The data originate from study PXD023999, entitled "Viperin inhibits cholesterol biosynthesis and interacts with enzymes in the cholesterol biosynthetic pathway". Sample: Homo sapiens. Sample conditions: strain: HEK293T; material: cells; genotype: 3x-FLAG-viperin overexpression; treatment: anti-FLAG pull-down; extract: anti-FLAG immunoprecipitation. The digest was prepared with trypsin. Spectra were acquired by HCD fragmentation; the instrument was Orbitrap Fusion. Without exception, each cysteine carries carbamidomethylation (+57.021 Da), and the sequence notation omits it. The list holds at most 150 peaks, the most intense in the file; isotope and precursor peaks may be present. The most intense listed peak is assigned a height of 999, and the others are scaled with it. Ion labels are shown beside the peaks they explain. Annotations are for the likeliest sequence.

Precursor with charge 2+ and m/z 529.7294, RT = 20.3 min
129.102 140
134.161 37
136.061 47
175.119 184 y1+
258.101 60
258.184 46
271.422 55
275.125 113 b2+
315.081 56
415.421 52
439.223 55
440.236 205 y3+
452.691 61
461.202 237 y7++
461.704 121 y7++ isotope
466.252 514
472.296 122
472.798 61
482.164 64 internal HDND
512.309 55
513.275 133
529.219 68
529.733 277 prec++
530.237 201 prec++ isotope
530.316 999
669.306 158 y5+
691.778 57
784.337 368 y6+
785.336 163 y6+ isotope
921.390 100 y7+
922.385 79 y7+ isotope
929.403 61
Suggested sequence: HHDNDHQR (confidence 99%)
Calculated mass: 1057.4438 Da | Error: +0.4 ppm | Cleavages seen: 5 of 7 | Taxon: Homo sapiens | Neutral mass: 1057.444 Da | Stretches of unproven order: N4-D5, H6-Q7